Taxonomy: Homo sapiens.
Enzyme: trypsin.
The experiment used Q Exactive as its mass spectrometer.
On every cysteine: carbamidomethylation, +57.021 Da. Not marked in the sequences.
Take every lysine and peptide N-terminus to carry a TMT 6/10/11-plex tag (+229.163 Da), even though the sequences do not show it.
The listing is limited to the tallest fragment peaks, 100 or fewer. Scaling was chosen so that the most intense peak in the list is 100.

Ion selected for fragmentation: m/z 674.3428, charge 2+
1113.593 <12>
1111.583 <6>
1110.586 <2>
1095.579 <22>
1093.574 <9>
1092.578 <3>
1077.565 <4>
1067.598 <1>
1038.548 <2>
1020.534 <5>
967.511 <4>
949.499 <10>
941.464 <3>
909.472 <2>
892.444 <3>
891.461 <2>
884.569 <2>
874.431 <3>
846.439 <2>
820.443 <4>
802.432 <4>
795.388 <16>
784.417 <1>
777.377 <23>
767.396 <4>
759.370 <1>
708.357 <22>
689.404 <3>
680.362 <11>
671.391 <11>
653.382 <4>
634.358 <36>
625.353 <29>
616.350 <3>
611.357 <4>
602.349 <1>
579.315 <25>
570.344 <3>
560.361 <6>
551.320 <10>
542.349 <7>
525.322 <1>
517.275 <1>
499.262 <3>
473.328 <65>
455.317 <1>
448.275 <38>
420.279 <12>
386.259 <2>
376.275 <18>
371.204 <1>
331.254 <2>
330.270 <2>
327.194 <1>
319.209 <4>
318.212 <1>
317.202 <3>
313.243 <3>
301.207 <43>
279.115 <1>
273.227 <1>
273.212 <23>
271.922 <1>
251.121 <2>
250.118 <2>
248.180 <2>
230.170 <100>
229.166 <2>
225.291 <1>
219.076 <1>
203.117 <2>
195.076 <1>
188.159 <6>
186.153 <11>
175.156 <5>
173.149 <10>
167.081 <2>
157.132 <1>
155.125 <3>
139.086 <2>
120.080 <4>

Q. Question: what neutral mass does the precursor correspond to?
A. With 1.00728 as the proton mass, (m/z − 1.00728) × 2 = 1346.671 Da.

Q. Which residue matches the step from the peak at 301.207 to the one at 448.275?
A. Gap: 147.068 | Match: phenylalanine (F) | Residue mass: 147.068

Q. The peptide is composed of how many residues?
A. 7 residues long.

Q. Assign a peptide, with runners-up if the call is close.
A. AFMES(+79.97)PK
Match confidence: confident, 99%

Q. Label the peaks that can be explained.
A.
m/z 376.275: y1 +K
m/z 473.328: y2 +P
m/z 301.207: b1 +A
m/z 448.275: b2 +F
m/z 579.315: b3 +M
m/z 708.357: b4 +E
m/z 455.317: y2-H2O
m/z 542.349: y3-H3PO4
m/z 671.391: y4-H3PO4
m/z 802.432: y5-H3PO4
m/z 949.499: y6-H3PO4
m/z 777.377: b5-H3PO4
m/z 874.431: b6-H3PO4
m/z 273.212: a1
m/z 420.279: a2
m/z 551.320: a3
m/z 680.362: a4
m/z 625.353: precursor-H3PO4^2+
m/z 251.121: int. FM-CO
m/z 279.115: int. FM
m/z 120.080: imm(F)
m/z 230.170: cleaved tag